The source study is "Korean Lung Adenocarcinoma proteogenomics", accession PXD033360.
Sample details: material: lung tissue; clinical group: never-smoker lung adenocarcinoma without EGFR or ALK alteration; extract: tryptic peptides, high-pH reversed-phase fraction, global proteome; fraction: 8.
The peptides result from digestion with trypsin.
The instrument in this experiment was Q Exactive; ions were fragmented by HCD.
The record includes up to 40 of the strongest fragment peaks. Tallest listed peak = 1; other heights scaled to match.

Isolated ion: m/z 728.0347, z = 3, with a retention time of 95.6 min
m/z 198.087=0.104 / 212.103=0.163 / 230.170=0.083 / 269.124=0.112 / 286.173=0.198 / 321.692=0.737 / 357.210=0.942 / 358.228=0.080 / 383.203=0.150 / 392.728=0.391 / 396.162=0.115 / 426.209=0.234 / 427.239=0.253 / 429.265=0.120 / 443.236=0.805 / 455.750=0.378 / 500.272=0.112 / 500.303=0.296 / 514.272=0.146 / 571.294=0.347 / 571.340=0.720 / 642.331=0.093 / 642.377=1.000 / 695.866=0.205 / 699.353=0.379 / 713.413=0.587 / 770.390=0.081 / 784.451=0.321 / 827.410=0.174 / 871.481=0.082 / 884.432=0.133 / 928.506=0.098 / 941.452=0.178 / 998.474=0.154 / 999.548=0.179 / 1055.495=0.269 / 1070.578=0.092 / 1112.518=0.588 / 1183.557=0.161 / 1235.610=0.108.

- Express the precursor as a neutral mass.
  2181.082 Da, where the mass equals 3 times (m/z − 1.00728).

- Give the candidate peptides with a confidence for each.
  1) [TMT6plex]-GAAAAAAASGAAGGGGGGAGAGAPGGGR - almost certain, 99%

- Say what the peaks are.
  642.38 (b6), 443.24 (y5), 571.34 (b5), 1112.52 (y16), 713.41 (b7), 699.35 (y9), 571.29 (y7), 784.45 (b8), 500.30 (b4), 1055.50 (y15), 426.21 (y5-NH3), 999.55 (b11), 941.45 (y13), 827.41 (y11), 212.10 (int PGG), 1183.56 (y17), 998.47 (y14), 514.27 (y6), 884.43 (y12), 429.27 (b3), 269.12 (int PGGG), 928.51 (b10), 642.33 (y8), 1070.58 (b12), 230.17 (cleaved tag), 871.48 (b9), 770.39 (y10), 358.23 (b2)

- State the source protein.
  Integrator complex subunit 3 (INTS3, Q68E01), residues 8 to 35.

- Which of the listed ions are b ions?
  b2, b3, b4, b5, b6, b7, b8, b9, b10, b11 and b12.